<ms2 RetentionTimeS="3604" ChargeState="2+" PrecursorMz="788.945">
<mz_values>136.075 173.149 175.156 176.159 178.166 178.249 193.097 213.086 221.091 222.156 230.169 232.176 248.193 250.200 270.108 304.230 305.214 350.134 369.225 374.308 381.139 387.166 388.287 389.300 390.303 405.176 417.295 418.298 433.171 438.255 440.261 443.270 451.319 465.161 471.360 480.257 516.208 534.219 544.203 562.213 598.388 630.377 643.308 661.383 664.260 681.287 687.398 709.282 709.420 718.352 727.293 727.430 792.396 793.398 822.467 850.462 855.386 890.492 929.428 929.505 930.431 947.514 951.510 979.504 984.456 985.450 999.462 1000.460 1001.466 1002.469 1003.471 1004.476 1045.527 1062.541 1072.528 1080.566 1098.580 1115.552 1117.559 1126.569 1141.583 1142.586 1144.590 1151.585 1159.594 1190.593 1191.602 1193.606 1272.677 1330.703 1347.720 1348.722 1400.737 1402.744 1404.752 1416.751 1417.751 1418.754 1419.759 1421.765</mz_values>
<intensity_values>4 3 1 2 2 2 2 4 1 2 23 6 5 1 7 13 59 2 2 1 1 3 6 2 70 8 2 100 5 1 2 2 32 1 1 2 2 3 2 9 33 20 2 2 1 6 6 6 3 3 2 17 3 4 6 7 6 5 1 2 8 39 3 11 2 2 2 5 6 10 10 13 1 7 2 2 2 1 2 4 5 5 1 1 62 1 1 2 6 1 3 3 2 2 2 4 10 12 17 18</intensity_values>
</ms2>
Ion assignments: imm(Y) (136.08) | internal GY-CO (193.10) | internal PD (213.09) | internal GY (221.09) | internal PDG (270.11) | tag ion (305.21) | internal GYE (350.13) | a(1) (390.30) | b(1) (418.30) | internal PDGY (433.17) | y(1) (451.32) | internal DGYE (465.16) | internal PDGYE (562.21) | y(2) (598.39) | b(3) (630.38) | b(4) (687.40) | internal PDGYEF (709.28) | y(3)-H2O (709.42) | y(3) (727.43) | a(5) (822.47) | b(5) (850.46) | y(4) (890.49) | y(5)-H2O (929.51) | y(5) (947.51) | a(6) (951.51) | b(6) (979.50) | y(6) (1062.54) | a(7) (1098.58) | b(7) (1126.57) | y(7)-H2O (1141.58) | y(7)-H2O iso1 (1142.59) | y(7) (1159.59)
Match: (+304.21)-LPDGYEFK(+304.21) - secure
Mods: a TMTpro tag on the N-terminus and a TMTpro tag on K8; Theoretical neutral mass: 1575.8794 Da; Share of listed intensity explained: 66%; Source protein: Galectin-1 (LGALS1, P09382); Protein positions: 101-108; Order taken from the database: none

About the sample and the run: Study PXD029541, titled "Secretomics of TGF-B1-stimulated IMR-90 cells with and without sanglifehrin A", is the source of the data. The sample originates from Homo sapiens. Protease: trypsin.